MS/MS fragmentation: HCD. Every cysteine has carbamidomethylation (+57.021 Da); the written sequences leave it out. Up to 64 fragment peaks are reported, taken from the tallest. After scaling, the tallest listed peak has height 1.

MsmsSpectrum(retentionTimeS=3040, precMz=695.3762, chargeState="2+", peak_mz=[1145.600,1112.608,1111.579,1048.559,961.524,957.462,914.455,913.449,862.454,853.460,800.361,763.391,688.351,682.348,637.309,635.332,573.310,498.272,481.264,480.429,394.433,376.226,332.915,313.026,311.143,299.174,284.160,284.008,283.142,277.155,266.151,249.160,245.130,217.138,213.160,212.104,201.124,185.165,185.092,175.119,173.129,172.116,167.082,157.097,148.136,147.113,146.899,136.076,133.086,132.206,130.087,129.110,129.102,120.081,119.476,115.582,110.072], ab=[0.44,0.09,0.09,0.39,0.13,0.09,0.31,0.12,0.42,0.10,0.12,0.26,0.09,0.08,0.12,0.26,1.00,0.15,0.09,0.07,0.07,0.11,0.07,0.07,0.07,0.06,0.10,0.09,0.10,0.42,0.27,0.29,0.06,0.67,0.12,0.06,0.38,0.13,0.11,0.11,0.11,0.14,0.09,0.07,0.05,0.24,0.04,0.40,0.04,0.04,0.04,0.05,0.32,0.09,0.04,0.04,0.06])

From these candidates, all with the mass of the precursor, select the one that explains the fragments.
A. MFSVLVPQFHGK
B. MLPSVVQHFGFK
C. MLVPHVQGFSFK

It is B, MLPSVVQHFGFK.

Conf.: 0.90
Matched peaks:
110.072	imm(H)
120.081	imm(F)
129.102	y1-H2O+
130.087	y1-NH3+
147.113	y1+
157.097	internal PS-CO
167.082	internal PS-H2O
185.092	internal PS
217.138	a2+
245.130	b2+
266.151	internal PSV-H2O
277.155	y2-NH3+
284.160	internal PSV
481.264	y8++
498.272	y4+
573.310	y10++
635.332	y5+
763.391	y6+
862.454	y7+
961.524	y8+
1048.559	y9+
1145.600	y10+